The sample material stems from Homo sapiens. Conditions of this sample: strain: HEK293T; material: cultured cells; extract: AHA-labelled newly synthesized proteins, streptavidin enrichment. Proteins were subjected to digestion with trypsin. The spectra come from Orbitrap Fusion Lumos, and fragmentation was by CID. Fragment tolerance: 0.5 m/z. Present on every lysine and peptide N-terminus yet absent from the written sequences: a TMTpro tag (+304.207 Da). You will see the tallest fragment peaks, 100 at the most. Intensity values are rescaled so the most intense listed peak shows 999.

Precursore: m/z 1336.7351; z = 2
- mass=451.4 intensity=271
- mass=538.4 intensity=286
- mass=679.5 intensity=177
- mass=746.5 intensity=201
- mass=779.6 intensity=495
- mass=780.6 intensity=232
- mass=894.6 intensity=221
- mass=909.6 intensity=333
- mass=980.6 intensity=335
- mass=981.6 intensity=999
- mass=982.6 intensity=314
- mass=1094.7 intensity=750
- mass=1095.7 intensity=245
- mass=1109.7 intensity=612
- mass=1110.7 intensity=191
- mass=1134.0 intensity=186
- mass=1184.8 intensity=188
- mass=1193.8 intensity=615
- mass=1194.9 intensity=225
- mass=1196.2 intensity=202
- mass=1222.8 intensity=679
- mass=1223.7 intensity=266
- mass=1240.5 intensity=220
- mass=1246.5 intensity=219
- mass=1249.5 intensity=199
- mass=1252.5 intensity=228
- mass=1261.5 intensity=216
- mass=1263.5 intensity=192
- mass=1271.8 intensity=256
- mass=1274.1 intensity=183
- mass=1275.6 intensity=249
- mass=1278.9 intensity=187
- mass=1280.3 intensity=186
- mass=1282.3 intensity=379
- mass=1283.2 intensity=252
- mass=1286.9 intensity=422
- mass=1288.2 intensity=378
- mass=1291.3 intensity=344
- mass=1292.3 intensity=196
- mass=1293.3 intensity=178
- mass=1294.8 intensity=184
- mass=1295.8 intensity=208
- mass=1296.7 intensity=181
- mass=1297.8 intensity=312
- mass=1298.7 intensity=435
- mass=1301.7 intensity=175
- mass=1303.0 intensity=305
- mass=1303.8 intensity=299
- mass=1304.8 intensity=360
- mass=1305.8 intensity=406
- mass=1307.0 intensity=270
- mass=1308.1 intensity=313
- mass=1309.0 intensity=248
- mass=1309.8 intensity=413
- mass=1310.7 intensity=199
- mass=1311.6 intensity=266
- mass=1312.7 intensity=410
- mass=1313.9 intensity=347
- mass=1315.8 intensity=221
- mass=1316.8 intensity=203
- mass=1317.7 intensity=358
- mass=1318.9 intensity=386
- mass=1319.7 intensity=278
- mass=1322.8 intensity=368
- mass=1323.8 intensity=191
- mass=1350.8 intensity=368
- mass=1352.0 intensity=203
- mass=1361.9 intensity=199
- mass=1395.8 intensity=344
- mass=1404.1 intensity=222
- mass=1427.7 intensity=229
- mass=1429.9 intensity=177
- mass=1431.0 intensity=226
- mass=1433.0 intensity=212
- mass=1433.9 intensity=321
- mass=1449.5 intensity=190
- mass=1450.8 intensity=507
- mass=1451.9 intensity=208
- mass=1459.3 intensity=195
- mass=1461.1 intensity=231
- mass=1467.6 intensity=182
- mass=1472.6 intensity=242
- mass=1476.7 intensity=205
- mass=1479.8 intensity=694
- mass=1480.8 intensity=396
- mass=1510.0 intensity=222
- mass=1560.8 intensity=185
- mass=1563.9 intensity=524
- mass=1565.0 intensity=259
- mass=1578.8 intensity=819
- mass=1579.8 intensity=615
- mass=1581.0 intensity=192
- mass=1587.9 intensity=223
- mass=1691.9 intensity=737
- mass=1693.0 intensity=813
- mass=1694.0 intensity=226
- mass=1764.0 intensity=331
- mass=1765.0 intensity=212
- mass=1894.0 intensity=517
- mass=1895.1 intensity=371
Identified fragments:
981.6  y6+
1578.8  b11+
1693.0  y12+
1094.7  y7+
1691.9  b12+
1479.8  b10+
1222.8  b8+
1193.8  y8+
1579.8  b11+ 13C
1109.7  b7+
1563.9  y11+
1894.0  b14+
1450.8  y10+
779.6  y4+
1480.8  b10+ 13C
1895.1  b14+ 13C
1322.8  y9+
1350.8  b9+
980.6  b6+
909.6  b5+
1764.0  y13+
982.6  y6+ 13C
538.4  y2+
451.4  y1+
1223.7  b8+ 13C
1565.0  y11+ 13C
1095.7  y7+ 13C
1694.0  y12+ 13C
1194.9  y8+ 13C
894.6  y5+
1765.0  y13+ 13C
1451.9  y10+ 13C
1352.0  b9+ 13C
1110.7  b7+ 13C
1323.8  y9+ 13C
1560.8  b11-H2O+
679.5  b3+
Interpretation: VFQTEAELQEVISDLQSK (confidence 0.99)
Modified residues: only the fixed ones; Elemental formula: C106[13C]14H196N24[15N]4O39; Calculated mass: 2671.4566 Da; Mass error: -0.3 ppm; Share of listed intensity explained: 49%; Bond coverage: 13 of 17; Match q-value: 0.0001; Source protein: DNA repair protein RAD50 (RAD50, Q92878); Stretches of unproven order: V1-Q3, T4-E5, L15-Q16